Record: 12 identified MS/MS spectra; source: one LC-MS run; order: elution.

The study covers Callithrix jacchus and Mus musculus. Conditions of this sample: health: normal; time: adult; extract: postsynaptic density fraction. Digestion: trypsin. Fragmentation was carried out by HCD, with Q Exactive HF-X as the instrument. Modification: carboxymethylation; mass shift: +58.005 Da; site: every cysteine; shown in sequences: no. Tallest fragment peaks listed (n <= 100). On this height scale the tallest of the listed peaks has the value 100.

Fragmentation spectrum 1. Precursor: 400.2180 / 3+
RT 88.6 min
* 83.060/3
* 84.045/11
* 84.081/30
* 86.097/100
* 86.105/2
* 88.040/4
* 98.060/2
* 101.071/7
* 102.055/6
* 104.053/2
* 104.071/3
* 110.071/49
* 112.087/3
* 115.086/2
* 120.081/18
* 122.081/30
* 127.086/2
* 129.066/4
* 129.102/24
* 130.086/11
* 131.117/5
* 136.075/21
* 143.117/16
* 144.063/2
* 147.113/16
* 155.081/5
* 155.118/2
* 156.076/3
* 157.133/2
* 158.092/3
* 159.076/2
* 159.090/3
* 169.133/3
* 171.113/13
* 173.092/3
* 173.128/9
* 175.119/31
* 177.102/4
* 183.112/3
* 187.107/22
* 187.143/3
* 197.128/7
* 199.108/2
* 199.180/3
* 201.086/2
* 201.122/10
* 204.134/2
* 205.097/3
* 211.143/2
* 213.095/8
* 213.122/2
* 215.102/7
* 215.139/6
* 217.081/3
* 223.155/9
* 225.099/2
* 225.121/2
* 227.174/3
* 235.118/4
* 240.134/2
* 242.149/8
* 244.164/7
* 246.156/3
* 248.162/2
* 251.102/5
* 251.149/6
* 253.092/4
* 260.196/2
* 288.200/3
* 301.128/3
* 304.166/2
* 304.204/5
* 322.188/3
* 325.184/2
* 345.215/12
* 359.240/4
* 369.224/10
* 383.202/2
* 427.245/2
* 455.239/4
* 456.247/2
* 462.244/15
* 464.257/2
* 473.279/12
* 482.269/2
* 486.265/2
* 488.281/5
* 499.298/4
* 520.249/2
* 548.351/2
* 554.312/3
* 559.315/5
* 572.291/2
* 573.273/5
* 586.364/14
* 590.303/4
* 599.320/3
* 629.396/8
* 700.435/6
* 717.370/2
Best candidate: HIGFVYHPTK (prob. 99%)
Molecular formula: C58H83N15O13 | Intensity explained: 42% | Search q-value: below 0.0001 | Precursor neutral mass: 1197.632 Da
Peak annotations:
imm(L/I) 86.10
imm(H) 110.07
imm(K-NH3) 84.08
y1-H2O+ 129.10
imm(Y) 136.08
imm(F) 120.08
y1+ 147.11
y3+ 345.22
y1-NH3+ 130.09
a2+ 223.16
b2+ 251.15
b4+ 455.24
b5+ 554.31
y2+ 248.16
int(GFV) 304.17
a4+ 427.25
y4+ 482.27
y4-H2O+ 464.26
b6+ 717.37

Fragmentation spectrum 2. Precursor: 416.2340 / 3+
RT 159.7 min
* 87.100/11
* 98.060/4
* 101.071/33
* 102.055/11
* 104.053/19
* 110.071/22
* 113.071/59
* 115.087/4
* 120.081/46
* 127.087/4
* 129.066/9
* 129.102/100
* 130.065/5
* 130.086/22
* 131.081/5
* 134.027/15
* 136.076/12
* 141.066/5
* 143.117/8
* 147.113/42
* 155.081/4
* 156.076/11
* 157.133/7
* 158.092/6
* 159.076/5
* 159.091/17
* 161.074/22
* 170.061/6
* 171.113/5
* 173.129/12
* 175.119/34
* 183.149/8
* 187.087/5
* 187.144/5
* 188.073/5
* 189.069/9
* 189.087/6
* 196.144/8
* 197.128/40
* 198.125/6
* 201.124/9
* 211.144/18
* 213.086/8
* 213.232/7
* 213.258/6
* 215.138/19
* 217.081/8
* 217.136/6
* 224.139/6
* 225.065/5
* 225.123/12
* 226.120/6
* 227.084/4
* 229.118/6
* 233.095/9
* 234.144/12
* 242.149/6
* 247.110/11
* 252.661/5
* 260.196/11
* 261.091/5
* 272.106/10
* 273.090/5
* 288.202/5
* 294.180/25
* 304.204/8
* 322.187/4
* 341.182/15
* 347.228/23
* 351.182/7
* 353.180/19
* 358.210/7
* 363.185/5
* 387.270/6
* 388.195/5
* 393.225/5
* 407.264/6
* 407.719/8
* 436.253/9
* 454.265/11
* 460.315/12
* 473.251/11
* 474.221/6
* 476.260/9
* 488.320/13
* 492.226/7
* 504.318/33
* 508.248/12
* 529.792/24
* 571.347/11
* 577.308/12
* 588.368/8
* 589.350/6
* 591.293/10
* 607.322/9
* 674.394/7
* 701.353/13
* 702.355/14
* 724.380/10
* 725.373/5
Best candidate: CKPDKLPLFK (prob. 90%)
Molecular formula: C58H95N13O15S | Intensity explained: 25% | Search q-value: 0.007 | Precursor neutral mass: 1245.680 Da
Peak annotations:
y1-H2O+ 129.10
imm(F) 120.08
y1+ 147.11
y4+ 504.32
y2+ 294.18
y1-NH3+ 130.09
a1+ 134.03
b2-H2O+ 272.11
y3+ 407.26
b6-H2O++ 363.19
y4++ 252.66
b2-NH3+ 273.09

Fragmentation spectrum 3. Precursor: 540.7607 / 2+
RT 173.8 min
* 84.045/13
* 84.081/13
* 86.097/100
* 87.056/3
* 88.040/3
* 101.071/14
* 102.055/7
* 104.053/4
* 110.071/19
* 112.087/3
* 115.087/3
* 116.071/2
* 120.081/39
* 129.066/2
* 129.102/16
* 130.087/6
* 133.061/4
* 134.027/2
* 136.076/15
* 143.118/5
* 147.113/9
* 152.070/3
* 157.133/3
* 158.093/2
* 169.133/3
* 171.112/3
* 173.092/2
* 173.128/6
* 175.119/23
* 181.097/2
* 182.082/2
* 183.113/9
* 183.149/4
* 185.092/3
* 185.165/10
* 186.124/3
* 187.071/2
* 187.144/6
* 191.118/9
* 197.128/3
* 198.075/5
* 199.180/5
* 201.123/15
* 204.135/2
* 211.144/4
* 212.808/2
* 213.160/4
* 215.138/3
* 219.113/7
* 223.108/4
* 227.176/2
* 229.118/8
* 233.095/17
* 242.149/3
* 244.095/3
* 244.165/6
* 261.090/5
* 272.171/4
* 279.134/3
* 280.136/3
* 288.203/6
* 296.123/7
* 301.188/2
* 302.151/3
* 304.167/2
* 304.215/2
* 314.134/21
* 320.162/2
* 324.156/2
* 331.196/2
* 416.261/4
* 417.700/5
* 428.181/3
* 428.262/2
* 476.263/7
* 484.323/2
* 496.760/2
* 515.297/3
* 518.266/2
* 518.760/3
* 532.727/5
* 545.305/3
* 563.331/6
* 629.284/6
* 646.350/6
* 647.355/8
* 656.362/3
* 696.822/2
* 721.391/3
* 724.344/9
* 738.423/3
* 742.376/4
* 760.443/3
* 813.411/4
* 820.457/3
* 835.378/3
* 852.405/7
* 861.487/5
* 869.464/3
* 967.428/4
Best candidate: LDQCFQLR (prob. 99%)
Molecular formula: C46H73N13O15S | Intensity explained: 39% | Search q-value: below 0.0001 | Precursor neutral mass: 1079.507 Da
Peak annotations:
imm(L/I) 86.10
imm(F) 120.08
y1+ 175.12
a2+ 201.12
imm(Q) 101.07
imm(Q-NH3) 84.05
y5+ 724.34
b2+ 229.12
y6+ 852.41
y4+ 563.33
y2+ 288.20
y7+ 967.43
y3+ 416.26
imm(R-NH3) 112.09
y6-NH3+ 835.38
imm(D) 88.04
y1-NH3+ 158.09

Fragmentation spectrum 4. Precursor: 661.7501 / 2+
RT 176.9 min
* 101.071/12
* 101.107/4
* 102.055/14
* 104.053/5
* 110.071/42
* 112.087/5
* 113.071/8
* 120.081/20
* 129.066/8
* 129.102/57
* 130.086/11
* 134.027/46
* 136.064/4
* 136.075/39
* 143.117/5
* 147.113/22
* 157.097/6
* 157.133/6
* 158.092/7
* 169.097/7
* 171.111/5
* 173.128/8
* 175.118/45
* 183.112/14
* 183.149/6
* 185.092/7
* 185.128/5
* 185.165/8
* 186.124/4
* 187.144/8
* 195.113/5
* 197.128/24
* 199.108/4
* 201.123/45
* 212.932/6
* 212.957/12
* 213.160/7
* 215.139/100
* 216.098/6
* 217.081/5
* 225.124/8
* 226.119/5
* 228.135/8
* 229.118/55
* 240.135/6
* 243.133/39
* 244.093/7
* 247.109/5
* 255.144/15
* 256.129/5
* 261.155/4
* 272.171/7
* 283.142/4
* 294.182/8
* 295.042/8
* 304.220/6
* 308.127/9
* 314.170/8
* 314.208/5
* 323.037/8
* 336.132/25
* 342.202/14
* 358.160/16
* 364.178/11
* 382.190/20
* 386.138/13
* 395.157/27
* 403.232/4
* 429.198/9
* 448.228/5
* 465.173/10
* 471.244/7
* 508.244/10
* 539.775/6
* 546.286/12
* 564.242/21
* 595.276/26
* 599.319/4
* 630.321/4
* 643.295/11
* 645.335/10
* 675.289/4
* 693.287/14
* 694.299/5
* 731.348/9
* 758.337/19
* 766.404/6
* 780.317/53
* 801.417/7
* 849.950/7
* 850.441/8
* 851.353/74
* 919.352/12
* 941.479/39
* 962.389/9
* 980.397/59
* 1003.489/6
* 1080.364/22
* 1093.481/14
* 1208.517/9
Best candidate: EICCYSISCK (prob. 99%)
Molecular formula: C53H83N11O22S3 | Intensity explained: 29% | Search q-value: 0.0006 | Precursor neutral mass: 1321.486 Da
Peak annotations:
a2+ 215.14
y1-H2O+ 129.10
b2+ 243.13
imm(Y) 136.08
y3+ 395.16
y5+ 595.28
y1+ 147.11
y8+ 1080.36
y6+ 758.34
a1+ 102.06
b3-H2O+ 386.14
y7+ 919.35
y1-NH3+ 130.09
y4+ 508.24
y2+ 308.13
b2-H2O+ 225.12
imm(K) 101.11
Another precursor seems to contribute: LDIEASEVECR, 2+, precursor 661.30. Ions: y1+ 175.12, b2+ 229.12, y2+ 336.13, b3+ 342.20, y3+ 465.17, b4+ 471.24, y4+ 564.24, y5+ 693.29, y6+ 780.32, y7+ 851.35, y8+ 980.40, y9+ 1093.48

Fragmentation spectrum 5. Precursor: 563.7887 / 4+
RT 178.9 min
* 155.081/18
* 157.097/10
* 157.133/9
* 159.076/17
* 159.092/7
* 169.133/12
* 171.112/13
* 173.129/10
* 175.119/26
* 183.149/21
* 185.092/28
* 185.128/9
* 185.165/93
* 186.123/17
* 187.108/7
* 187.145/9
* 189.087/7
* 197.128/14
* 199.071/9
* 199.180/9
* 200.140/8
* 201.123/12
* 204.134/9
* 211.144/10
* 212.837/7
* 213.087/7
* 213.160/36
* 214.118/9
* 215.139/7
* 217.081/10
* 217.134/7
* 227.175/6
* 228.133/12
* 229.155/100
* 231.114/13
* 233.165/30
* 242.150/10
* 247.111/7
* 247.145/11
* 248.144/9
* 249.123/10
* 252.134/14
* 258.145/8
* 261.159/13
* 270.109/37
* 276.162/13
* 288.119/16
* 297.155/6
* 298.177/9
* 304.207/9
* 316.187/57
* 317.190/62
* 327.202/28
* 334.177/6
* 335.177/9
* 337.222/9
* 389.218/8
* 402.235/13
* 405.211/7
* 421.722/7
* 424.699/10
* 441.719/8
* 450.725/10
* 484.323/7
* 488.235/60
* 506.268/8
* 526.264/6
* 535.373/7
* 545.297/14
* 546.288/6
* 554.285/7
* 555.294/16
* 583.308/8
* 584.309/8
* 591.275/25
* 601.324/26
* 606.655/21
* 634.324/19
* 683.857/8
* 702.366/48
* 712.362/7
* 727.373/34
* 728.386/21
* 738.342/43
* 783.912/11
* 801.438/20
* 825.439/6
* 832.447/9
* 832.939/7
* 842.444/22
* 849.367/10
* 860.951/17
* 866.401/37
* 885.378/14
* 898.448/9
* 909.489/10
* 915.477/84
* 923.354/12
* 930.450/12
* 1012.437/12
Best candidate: ASEFPGPLSVTSHSRPEAPGTK (prob. 90%)
Molecular formula: C98H154N28O33 | Intensity explained: 14% | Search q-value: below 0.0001 | Precursor neutral mass: 2251.126 Da
Peak annotations:
b3-H2O+ 270.11
y14++ 727.37
y18+++ 606.66
y12++ 634.32
b2+ 159.08
y17++ 860.95
b3+ 288.12
y16+++ 555.29
y4+ 402.24
y5-H2O++ 228.13
y15++ 783.91
y16++ 832.45
y6-H2O+ 584.31
y13++ 683.86

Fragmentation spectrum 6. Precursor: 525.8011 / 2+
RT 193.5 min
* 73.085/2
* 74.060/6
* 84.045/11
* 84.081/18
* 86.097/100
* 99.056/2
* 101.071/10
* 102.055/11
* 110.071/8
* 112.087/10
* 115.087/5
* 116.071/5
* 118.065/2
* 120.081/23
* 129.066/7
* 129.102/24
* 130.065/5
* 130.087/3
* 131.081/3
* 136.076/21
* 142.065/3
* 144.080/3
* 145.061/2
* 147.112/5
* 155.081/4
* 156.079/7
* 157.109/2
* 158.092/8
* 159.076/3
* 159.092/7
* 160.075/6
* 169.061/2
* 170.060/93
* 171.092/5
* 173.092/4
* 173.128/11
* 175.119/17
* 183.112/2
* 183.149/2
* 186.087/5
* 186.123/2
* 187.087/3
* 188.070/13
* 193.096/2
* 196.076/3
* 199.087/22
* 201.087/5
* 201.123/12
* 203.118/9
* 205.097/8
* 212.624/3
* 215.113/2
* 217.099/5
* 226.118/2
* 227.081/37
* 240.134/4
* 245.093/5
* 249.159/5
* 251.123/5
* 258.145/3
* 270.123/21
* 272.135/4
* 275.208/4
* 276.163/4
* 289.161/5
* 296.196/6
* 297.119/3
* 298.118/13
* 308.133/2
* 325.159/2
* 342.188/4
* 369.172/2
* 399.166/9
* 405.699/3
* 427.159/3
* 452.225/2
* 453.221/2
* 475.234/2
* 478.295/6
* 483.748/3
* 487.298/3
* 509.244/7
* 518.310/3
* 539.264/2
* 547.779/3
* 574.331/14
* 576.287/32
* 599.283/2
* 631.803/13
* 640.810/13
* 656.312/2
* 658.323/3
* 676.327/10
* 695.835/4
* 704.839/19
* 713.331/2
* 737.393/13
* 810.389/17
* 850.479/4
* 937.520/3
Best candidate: LSIYSALQR (prob. 99%)
Molecular formula: C47H79N13O14 | Intensity explained: 28% | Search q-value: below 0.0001 | Precursor neutral mass: 1049.588 Da
Peak annotations:
imm(L/I) 86.10
imm(Y) 136.08
y1+ 175.12
y5+ 574.33
y6+ 737.39
b2+ 201.12
a2+ 173.13
imm(Q-NH3) 84.05
imm(Q) 101.07
imm(R-NH3) 112.09
y1-NH3+ 158.09
b3-H2O+ 296.20
y7+ 850.48
y4+ 487.30
b2-H2O+ 183.11
y1-H2O+ 157.11

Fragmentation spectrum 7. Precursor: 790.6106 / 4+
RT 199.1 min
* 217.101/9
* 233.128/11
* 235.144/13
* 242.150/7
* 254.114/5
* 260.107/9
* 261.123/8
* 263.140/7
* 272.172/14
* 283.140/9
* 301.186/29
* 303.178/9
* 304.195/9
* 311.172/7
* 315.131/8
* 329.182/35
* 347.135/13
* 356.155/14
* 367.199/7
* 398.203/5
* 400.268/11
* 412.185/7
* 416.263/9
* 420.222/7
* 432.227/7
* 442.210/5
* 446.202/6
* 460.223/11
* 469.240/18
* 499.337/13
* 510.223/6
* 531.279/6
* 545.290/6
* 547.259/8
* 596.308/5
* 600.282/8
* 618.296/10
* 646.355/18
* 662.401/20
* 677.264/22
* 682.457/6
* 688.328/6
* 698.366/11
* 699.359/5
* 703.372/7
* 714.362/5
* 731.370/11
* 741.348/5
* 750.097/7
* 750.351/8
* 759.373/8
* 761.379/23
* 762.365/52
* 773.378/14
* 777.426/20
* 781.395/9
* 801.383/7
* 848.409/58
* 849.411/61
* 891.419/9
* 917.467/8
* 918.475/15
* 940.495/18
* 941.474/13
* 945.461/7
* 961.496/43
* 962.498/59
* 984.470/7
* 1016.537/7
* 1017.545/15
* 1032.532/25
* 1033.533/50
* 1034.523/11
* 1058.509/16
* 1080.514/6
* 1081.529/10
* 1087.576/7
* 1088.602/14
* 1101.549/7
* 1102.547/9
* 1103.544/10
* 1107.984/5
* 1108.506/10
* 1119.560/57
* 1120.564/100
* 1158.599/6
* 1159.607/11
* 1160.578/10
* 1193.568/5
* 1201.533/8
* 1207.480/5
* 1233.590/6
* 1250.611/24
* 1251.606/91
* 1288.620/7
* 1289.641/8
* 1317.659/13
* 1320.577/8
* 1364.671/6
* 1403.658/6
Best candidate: YPNAELAWCQEEHKNQGYYDYVKPR (prob. 90%)
Molecular formula: C142H199N37O44S | Intensity explained: 13% | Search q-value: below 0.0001 | Precursor neutral mass: 3158.413 Da
Peak annotations:
y5+ 662.40
y6+ 777.43
y7+ 940.50
y2+ 272.17
y4+ 499.34
y3+ 400.27
a2+ 233.13
a7+ 731.37
y9+ 1160.58
y8+ 1103.54
b7+ 759.37
b2+ 261.12
b8+ 945.46
y10+ 1288.62
b6+ 688.33
b4+ 446.20
b7-H2O+ 741.35
y17++ 1107.98
Another precursor seems to contribute: SGAIMSALSDTEIQR, 2+, precursor 789.89. Ions: y2+ 303.18, b4+ 329.18, y3+ 416.26, b5+ 460.22, b6+ 547.26, b7+ 618.30, y5+ 646.36, y6+ 761.38, y7+ 848.41, y8+ 961.50, y9+ 1032.53, y10+ 1119.56, y11+ 1250.61

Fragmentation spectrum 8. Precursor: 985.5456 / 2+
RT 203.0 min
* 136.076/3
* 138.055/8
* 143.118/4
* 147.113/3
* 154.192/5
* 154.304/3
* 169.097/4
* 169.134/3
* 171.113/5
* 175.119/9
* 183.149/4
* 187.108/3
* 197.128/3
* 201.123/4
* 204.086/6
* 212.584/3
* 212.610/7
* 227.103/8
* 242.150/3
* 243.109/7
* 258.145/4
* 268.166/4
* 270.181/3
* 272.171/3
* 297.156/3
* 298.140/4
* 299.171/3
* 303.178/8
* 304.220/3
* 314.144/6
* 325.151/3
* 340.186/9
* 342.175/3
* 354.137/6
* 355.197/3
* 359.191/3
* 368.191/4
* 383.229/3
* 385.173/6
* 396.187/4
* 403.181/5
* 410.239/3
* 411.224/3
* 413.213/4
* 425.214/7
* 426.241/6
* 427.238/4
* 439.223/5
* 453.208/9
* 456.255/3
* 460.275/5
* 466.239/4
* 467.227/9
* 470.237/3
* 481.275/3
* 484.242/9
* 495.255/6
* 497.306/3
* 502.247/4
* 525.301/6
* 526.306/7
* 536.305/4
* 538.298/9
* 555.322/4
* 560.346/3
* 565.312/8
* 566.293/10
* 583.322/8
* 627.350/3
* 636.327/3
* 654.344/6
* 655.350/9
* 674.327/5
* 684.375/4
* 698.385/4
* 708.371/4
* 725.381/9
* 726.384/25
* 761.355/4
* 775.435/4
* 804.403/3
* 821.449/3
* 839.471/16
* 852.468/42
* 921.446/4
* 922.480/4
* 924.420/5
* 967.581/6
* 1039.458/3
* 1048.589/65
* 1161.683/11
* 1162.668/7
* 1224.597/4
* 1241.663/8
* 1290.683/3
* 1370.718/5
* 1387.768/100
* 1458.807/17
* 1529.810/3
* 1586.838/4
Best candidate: GIVNGAAPELPVPAGGPAVGAR (prob. 99%)
Molecular formula: C87H144N26O26 | Intensity explained: 51% | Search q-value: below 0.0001 | Precursor neutral mass: 1969.077 Da
Peak annotations:
y15+ 1387.77
y12+ 1048.59
y10+ 852.47
y16+ 1458.81
y13+ 1161.68
b7-NH3+ 566.29
int(PEL) 340.19
y1+ 175.12
y3+ 303.18
b7+ 583.32
b7-H2O+ 565.31
int(PE) 227.10
int(NGA) 243.11
int(NGAA) 314.14
b6-NH3+ 495.26
b2+ 171.11
a7+ 555.32
int(VPA) 268.17
y8+ 684.38
int(PELPV) 536.31
int(APE) 298.14
a2+ 143.12
int(AP) 169.10
int(APEL) 411.22
b3+ 270.18
int(PV-CO) 169.13
int(PV) 197.13
int(GAAP) 297.16
y5-NH3+ 456.26
int(VNGA) 342.18
int(AVGA) 299.17

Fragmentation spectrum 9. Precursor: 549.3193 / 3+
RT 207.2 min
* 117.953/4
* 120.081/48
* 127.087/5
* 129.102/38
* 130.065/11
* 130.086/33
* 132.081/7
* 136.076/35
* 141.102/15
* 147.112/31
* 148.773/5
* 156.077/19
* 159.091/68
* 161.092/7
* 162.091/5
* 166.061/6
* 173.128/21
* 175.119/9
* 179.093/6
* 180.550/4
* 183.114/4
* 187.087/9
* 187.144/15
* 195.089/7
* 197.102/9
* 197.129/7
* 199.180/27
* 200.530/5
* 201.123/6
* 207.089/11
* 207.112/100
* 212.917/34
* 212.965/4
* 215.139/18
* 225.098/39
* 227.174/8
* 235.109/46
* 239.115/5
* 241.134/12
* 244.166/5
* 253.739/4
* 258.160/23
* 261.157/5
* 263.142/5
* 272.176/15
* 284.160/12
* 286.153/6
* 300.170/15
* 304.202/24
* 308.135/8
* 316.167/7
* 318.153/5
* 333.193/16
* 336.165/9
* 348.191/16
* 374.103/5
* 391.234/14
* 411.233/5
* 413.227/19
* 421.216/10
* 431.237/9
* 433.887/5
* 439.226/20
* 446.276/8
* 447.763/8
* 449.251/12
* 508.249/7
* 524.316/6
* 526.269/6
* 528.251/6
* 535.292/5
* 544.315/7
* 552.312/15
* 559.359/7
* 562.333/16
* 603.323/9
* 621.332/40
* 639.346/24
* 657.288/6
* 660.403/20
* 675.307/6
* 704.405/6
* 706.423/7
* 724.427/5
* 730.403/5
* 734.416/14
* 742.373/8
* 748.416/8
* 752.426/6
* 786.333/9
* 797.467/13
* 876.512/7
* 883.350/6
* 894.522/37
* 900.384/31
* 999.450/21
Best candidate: HSTLISIPHTLLWK (prob. 99%)
Molecular formula: C78H124N20O19 | Intensity explained: 40% | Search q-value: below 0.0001 | Precursor neutral mass: 1644.936 Da
Peak annotations:
imm(W) 159.09
b6-H2O+ 621.33
b2+ 225.10
y1-H2O+ 129.10
y7+ 894.52
y1-NH3+ 130.09
y1+ 147.11
b6+ 639.35
b4+ 439.23
y5+ 660.40
y2+ 333.19
int(PHTLL) 562.33
b5+ 552.31
b7-H2O+ 734.42
y6+ 797.47
int(IPHT) 449.25
b2-H2O+ 207.09
b4-H2O+ 421.22
a2+ 197.10
int(PHT) 336.17
int(PHTLLW) 748.42
y7++ 447.76
b3-H2O+ 308.14
y3+ 446.28
y2-NH3+ 316.17
y7-H2O+ 876.51
y4+ 559.36
b7+ 752.43
a5+ 524.32
b10-H2O++ 535.29
int(PHT-H2O) 318.15
a4+ 411.23
Another precursor seems to contribute: SFLIWVNEEDHTR, 3+, precursor 549.27. Ions: y1+ 175.12, b2+ 235.11, b3+ 348.19, y3+ 413.23, y4+ 528.25, y6+ 786.33, y7+ 900.38, y8+ 999.45

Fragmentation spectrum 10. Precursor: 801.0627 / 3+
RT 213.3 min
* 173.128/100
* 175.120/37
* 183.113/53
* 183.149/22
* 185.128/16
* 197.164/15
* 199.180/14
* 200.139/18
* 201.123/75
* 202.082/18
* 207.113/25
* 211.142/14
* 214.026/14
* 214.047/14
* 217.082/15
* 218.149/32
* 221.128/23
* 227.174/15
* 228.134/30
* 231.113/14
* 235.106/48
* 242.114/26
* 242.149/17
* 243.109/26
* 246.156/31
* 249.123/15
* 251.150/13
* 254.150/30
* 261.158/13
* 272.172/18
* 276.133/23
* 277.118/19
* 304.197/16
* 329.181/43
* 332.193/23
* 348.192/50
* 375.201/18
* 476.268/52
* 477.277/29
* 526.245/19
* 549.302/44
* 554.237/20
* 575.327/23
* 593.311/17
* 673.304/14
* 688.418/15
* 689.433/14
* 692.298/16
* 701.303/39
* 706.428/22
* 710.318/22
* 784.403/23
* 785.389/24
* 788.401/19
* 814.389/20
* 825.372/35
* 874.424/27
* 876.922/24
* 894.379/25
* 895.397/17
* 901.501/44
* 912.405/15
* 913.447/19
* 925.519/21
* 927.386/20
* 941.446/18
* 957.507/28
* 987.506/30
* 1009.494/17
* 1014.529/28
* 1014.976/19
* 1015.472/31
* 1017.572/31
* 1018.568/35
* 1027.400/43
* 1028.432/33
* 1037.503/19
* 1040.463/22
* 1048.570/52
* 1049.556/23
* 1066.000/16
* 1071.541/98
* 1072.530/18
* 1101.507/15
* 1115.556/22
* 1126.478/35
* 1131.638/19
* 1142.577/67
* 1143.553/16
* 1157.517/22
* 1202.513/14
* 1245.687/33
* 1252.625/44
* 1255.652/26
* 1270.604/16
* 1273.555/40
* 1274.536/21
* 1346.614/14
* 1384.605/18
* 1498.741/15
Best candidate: LSATFEGSEQVHQLEEQLEAR (prob. 99%)
Molecular formula: C102H161N29O38 | Intensity explained: 21% | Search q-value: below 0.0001 | Precursor neutral mass: 2400.166 Da
Peak annotations:
a2+ 173.13
b2+ 201.12
b2-H2O+ 183.11
y10+ 1252.63
y1+ 175.12
y17++ M+1 1015.47
y2+ 246.16
b3-H2O+ 254.15
y8+ 987.51
y7+ 874.42
y15++ 876.92
y9+ 1115.56
y17++ 1014.98
y16++ 941.45
y3+ 375.20

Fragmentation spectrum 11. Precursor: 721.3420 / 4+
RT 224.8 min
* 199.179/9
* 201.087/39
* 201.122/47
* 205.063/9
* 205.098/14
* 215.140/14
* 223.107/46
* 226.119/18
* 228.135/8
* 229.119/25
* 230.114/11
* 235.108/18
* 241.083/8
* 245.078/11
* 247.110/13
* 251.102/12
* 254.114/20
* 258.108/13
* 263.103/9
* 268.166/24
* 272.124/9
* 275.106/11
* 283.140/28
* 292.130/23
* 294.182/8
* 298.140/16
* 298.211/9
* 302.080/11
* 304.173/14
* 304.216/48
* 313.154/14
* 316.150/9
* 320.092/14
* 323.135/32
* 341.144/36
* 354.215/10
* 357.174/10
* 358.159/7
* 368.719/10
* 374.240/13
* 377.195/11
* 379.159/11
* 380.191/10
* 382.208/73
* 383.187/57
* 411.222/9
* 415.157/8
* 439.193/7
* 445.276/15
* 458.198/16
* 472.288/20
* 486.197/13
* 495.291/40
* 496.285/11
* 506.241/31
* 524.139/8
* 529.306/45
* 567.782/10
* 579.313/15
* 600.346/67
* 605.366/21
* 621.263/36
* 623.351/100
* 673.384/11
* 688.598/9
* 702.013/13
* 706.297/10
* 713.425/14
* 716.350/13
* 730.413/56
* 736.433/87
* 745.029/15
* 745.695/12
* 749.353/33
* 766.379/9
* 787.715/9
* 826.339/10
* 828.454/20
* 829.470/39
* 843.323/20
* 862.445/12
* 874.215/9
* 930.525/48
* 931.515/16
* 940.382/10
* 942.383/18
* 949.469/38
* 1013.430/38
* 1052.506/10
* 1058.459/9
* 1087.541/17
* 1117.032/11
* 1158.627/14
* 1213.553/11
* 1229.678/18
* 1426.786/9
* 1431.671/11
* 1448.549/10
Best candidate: EAASYQEALERLEEEGQSLKDEMAR (prob. 99%)
Molecular formula: C119H192N34O47S | Intensity explained: 16% | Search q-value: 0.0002 | Precursor neutral mass: 2881.339 Da
Peak annotations:
b2+ 201.09
y8+ 949.47
y5+ 621.26
b4-H2O+ 341.14
y6+ 749.35
y4+ 506.24
b3-H2O+ 254.11
y19+++ 745.03
y18+++ 702.01
y7+ 862.45
y19++ 1117.03
y3+ 377.20
y10++ 567.78
y18++ 1052.51
y20+++ 787.72
b3+ 272.12
Another precursor seems to contribute: EHINLGCDMDFDIAGPSIR, 3+, precursor 721.00. Ions: b3+ 380.19, y4+ 472.29, y5+ 529.31, y6+ 600.35, y7+ 713.43, y8+ 828.45, b8+ 940.38, b12+ 1448.55

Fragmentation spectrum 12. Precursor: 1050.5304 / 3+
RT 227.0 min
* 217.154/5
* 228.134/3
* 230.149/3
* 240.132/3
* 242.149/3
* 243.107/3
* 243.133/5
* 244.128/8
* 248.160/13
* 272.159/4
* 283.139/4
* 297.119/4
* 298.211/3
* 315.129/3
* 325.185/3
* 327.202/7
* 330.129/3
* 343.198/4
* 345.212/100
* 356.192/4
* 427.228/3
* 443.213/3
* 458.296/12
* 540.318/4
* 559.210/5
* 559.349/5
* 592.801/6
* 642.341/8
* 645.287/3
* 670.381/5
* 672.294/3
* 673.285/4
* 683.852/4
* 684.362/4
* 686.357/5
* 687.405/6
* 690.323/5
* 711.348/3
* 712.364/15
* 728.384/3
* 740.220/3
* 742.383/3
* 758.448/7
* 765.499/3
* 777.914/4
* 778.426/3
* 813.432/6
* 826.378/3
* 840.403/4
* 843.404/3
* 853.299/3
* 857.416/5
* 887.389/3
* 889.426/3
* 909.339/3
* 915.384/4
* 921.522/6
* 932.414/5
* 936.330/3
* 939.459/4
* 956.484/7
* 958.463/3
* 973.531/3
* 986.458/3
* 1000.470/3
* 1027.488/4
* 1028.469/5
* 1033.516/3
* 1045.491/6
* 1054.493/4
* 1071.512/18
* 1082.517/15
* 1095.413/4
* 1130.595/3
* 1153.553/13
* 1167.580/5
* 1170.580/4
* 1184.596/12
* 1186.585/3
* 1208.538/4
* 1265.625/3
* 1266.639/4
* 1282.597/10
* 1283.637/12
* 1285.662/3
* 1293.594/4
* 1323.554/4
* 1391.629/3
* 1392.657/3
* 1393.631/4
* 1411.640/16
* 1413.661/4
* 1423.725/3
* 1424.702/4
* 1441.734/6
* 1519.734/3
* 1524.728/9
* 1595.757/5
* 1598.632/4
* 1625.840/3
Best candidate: LAINQGMEVDLVTGLAIEEACYAQTIPTK (prob. 99%)
Molecular formula: C137H225N33O47S2 | Intensity explained: 60% | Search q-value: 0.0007 | Precursor neutral mass: 3148.569 Da
Peak annotations:
y3+ 345.21
b10+ 1071.51
y12+ 1411.64
y9+ 1082.52
y10+ 1153.55
y2+ 248.16
y4+ 458.30
b11+ 1184.60
y11+ 1282.60
y13+ 1524.73
y7+ 758.45
b9+ 956.48
y3-H2O+ 327.20
y6+ 687.41
b14+ 1441.73
y6-NH3+ 670.38
b8+ 857.42
y5+ 559.35
y14+ 1595.76
int(IE) 243.13
b11-NH3+ 1167.58
b5+ 540.32
b12-NH3+ 1266.64
b9-NH3+ 939.46
int(QTI) 343.20
int(TGL) 272.16
b10-NH3+ 1054.49
y12-H2O+ 1393.63
b14-NH3+ 1424.70
int(INQ) 356.19
int(GLA) 242.15
b7+ 728.38
int(IN) 228.13
int(NQ) 243.11
int(AINQ) 427.23
int(QTI-H2O) 325.19
int(EEA) 330.13
b7-NH3+ 711.35
b14-H2O+ 1423.73
b16+ 1625.84
y2-H2O+ 230.15
int(AIEE) 443.21
b3+ 298.21